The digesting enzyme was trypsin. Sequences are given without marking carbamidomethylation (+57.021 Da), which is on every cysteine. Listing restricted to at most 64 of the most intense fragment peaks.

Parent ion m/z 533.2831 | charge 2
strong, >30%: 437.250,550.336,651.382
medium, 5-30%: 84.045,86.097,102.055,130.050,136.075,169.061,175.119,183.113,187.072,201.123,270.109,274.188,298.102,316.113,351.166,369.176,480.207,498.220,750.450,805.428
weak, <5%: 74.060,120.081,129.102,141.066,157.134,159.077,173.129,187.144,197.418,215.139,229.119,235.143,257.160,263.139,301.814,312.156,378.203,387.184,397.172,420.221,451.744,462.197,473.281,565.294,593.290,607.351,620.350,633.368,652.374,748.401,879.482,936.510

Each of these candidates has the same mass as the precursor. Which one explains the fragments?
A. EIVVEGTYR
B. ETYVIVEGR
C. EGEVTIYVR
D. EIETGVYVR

(C)
The b and y ions that match come to 2 for A, 2 for B, 9 for C and 4 for D.

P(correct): 99%
Assigned peaks:
74.060: T immonium
84.045: E-H2O immonium
86.097: L/I immonium
102.055: a1
136.075: Y immonium
159.077: a2
169.061: b2-H2O
173.129: VT-CO internal
175.119: y1
183.113: VT-H2O internal
187.072: b2
187.144: TI-CO internal
201.123: VT internal
215.139: TI internal
229.119: EV internal
235.143: YV-CO internal
257.160: y2-NH3
263.139: YV internal
274.188: y2
298.102: b3-H2O
316.113: b3
378.203: TIY internal
387.184: GEVT internal
397.172: b4-H2O
420.221: y3-NH3
437.250: y3
498.220: b5-H2O
550.336: y4
633.368: y5-H2O
651.382: y5
750.450: y6
936.510: y8